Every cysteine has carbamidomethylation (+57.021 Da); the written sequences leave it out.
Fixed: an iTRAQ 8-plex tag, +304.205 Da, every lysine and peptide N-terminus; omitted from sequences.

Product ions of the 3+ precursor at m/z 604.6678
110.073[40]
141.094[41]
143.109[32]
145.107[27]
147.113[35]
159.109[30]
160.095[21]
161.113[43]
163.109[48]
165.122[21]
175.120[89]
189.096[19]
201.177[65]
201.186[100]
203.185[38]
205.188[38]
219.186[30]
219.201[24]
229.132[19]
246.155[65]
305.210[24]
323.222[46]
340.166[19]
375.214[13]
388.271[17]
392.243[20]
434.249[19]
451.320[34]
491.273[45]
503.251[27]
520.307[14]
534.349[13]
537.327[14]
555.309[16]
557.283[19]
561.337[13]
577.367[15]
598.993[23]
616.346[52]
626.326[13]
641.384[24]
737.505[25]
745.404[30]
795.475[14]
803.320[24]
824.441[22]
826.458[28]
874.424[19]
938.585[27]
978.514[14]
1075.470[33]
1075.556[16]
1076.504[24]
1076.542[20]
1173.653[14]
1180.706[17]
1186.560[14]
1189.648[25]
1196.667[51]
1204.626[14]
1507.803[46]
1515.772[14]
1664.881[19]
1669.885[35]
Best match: KSNEELQEAR - 99%
Modified residues: only the fixed ones; Elemental formula: C62[13C]14H130N22[15N]2O26; Matched intensity: 23%; Measured neutral mass: 1810.982 Da; Residues the ladder does not order: S2-N3, Q7-E8
Fragment matches: 175.120 [y1] | 246.155 [y2] | 503.251 [y4] | 616.346 [y5] | 874.424 [y7] | 737.505 [b1] | 938.585 [b3] | 1196.667 [b5] | 229.132 [y2-NH3] | 598.993 [prec-NH3^3] | 305.210 [whole tag]

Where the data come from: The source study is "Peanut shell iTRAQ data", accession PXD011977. The biological source of the sample is Arachis hypogaea. Sample conditions: run type: fraction series; material: shell; extract: high-pH reversed-phase peptide fraction; itraq channels: mixed treatment conditions. Digestion was done with trypsin. The instrument was TripleTOF 5600.